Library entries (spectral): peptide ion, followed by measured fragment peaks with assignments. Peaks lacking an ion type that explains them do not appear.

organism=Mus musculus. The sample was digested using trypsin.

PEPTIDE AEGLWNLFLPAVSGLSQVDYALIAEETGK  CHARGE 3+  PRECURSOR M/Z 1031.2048
101.071 105 Imm-Q
120.081 194 Imm-F
129.102 152 y1-18
136.076 186 Imm-Y
141.101 97 internal PA-28
147.112 214 y1
159.091 162 Imm-W
169.097 345 internal PA
201.086 154 b2
201.123 95 internal LS
204.134 181 y2
216.097 227 internal SQ
258.108 299 b3
258.143 246 internal AVS
268.164 208 internal PAV
305.181 395 y3
343.198 137 a4
350.134 163 internal DYA
371.189 132 b4
416.217 138 y4-18
434.223 318 y4
463.218 118 internal DYAL
525.301 162 internal PAVSGL
563.268 430 y5
634.302 942 y6
654.284 99 b6-17
671.316 99 b6
747.382 668 y7
767.370 191 b7-17
784.398 241 b7
860.472 501 y8
913.457 118 b8-18
914.442 198 b8-17
1016.549 104 a9
1024.538 137 y20^2
1027.522 357 b9-17
1044.550 640 b9
1094.569 322 y10
1209.597 999 y11
1308.666 673 y12
1311.709 104 b12
1436.725 192 y13
Certainty: high, 99%